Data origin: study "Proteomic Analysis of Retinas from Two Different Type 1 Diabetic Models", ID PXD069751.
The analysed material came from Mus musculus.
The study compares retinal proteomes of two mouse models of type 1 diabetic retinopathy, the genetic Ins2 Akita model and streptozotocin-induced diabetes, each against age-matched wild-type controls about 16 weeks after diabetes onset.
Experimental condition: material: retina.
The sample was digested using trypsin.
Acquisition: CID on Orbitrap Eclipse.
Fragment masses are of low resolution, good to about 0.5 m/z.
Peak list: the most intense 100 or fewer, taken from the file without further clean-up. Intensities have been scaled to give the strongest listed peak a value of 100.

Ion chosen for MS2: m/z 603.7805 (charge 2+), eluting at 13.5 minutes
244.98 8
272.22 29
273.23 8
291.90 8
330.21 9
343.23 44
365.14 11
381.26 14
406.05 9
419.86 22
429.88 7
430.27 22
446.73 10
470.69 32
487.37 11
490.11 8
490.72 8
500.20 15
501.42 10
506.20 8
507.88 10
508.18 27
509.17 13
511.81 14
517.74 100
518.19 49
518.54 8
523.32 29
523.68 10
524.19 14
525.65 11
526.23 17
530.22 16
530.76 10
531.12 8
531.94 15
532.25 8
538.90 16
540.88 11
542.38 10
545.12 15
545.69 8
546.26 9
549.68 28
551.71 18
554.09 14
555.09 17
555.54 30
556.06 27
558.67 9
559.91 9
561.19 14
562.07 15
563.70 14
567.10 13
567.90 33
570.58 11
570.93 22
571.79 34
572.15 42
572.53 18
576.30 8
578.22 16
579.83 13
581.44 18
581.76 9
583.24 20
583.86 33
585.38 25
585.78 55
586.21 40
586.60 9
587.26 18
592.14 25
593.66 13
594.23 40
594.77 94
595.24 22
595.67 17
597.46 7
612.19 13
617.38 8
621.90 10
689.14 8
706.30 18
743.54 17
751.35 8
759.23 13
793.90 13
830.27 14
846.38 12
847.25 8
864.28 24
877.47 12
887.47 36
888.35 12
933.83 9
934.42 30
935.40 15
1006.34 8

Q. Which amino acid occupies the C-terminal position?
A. Arginine [R].

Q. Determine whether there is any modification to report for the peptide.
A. Yes, this peptide has oxidation on M3.

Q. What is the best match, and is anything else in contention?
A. TAM(+15.99)GSNQASPAR
ID confidence: 99%

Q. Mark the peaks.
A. y_3 at 343.23, y_4 at 430.27, y_10++ at 517.74, b_6-NH3 at 561.19, b_6 at 578.22, precursor-H2O++ at 594.77, b_7 at 706.30, y_7 at 743.54, b_8-H2O at 759.23, y_8 at 830.27, b_9-H2O at 846.38, b_9 at 864.28, y_9 at 887.47, y_9 M+1 at 888.35

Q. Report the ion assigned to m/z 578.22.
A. That's b_6 at m/z 578.22, in other words the first 6 residues (TAMGSN), charge 1+.

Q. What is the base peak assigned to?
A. mz=517.74; ion=y_10++; description=the last 10 residues (MGSNQASPAR), charge 2+